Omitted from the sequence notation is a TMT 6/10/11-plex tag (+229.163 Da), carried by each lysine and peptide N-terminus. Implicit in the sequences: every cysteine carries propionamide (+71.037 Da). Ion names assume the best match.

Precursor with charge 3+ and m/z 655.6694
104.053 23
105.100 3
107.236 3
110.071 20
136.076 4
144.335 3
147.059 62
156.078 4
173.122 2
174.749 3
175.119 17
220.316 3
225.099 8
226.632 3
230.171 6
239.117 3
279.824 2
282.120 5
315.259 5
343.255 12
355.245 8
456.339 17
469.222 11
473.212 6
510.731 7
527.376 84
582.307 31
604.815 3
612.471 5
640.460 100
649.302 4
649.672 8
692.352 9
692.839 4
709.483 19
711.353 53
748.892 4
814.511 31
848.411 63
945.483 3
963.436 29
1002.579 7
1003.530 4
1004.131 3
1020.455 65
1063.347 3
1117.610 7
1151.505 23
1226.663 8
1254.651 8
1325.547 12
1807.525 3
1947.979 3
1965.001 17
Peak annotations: y1 175.119 | y3 469.222 | y4 582.307 | y5 711.353 | y6 848.411 | y7 963.436 | y8 1020.455 | y8(2+) 510.731 | y9 1151.505 | y10 1325.547 | b1 343.255 | b2 456.339 | b3 527.376 | b4 640.460 | b5 814.511 | b7 1002.579 | b8 1117.610 | b9 1254.651 | b10(2+) 692.352 | b11(2+) 748.892 | y7-18(2+) 473.212 | a1 315.259 | a9 1226.663 | parent-18(3+) 649.672 | parent 1965.001 | immonium M 104.053 | immonium H 110.071 | immonium Y 136.076 | intact tag 230.171
Plausible peptides:
* ILALCMGN(+0.98)HELYMR	very strong
PTMs: deamidation on N8 | Calculated mass: 1963.9885 Da | Error: -1.1 ppm | Bond coverage: 12 of 13

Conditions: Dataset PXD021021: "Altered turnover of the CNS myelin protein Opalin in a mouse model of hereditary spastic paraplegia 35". Species sampled: Mus musculus. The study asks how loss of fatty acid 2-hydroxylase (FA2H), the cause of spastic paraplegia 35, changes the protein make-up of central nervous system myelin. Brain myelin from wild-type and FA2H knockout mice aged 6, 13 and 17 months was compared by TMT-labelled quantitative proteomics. Myelin purified from brain by sucrose gradient; acetone precipitation, DTT reduction, acrylamide alkylation, trypsin digestion, TMTsixplex labelling, OFFGEL fractionation (12 fractions), StageTip desalting; Easy-nLC C18 60 min gradient, Orbitrap Velos HCD top10. Sample conditions: material: brain myelin; mixed conditions: wild type and FA2H knockout at 6, 13 and 17 months. Digestion of the proteins employed trypsin. Analysis was carried out on LTQ Orbitrap Velos. These are deconvoluted peaks, so an ion of higher charge, the precursor included, can appear at its 1+ m/z.